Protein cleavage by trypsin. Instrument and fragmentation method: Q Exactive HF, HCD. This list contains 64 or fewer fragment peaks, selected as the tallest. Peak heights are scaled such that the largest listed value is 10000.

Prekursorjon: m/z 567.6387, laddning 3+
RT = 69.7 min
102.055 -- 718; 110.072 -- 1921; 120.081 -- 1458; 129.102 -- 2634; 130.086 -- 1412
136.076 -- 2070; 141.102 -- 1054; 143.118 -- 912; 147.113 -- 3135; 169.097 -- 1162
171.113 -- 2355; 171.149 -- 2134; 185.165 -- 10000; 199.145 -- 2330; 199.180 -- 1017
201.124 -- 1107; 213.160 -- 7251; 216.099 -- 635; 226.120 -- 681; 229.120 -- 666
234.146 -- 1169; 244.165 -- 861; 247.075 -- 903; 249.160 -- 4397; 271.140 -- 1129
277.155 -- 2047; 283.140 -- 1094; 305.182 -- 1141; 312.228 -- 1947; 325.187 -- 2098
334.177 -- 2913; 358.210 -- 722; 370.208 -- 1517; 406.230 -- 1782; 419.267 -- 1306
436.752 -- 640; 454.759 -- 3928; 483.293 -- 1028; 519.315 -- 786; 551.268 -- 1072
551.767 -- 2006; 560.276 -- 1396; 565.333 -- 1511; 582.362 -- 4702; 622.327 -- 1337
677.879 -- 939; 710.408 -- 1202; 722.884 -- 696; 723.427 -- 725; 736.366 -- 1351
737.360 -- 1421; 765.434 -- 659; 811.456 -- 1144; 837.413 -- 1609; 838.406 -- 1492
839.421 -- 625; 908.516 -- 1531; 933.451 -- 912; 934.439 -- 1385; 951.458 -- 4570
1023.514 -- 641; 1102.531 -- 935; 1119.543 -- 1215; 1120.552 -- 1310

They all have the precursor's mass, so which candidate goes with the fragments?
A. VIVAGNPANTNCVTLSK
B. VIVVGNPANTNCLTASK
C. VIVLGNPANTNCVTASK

B - VIVVGNPANTNCLTASK.

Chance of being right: 99%
Identified fragments: y1 = 147.113, y2 = 234.146, y3 = 305.182, y4 = 406.230, y5 = 519.315, y6 = 622.327, y7 = 736.366, y8 = 837.413, y9 = 951.458, y11 = 1119.543, y11^2 = 560.276, b2 = 213.160, b3 = 312.228, b6 = 582.362, y1-H2O = 129.102, y1-NH3 = 130.086, y9-H2O = 933.451, y9-NH3 = 934.439, y11-H2O^2 = 551.268, y11-NH3^2 = 551.767, b6-NH3 = 565.333, a2 = 185.165, int. PA-CO = 141.102, int. PA = 169.097, int. VV-CO = 171.149, int. VV = 199.145, int. NT = 216.099, int. VGN = 271.140, int. NPA = 283.140, int. VVGN = 370.208, y11 iso1 = 1120.552